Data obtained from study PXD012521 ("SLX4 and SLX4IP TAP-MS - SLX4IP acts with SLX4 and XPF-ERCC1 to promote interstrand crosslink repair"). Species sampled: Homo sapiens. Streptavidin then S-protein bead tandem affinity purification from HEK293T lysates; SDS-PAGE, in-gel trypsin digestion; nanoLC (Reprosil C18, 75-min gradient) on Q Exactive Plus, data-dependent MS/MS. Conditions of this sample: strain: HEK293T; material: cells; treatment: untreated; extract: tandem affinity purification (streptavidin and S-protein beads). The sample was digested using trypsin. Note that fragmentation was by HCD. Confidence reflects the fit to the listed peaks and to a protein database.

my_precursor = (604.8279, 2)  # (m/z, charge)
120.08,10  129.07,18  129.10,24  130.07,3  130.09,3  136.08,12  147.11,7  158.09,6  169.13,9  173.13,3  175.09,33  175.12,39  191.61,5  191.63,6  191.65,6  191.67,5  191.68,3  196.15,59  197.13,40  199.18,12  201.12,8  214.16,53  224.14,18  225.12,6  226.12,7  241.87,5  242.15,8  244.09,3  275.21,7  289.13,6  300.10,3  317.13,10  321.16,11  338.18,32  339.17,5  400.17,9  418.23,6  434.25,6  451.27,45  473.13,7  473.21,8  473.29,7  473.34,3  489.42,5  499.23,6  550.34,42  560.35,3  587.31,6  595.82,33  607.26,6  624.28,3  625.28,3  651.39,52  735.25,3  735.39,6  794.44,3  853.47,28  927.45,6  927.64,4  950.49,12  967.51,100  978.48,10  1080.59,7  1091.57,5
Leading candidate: QINW(ox)TVLYR (0.75)
Observed mass: 1207.641 Da
Identified fragments: y1 = 175.12, y2 = 338.18, y3 = 451.27, y4 = 550.34, y5 = 651.39, y6 = 853.47, y7 = 967.51, y8 = 1080.59, b2 = 242.15, y1-NH3 = 158.09, y2-NH3 = 321.16, y3-NH3 = 434.25, y6-H2O++ = 418.23, y7-NH3 = 950.49, b2-H2O = 224.14, b2-NH3 = 225.12, b3-NH3 = 339.17, a2 = 214.16, parent-H2O++ = 595.82, internal TV-CO = 173.13, internal TV = 201.12, internal NW(ox)-CO = 289.13, internal NW(ox) = 317.13, Y immonium = 136.08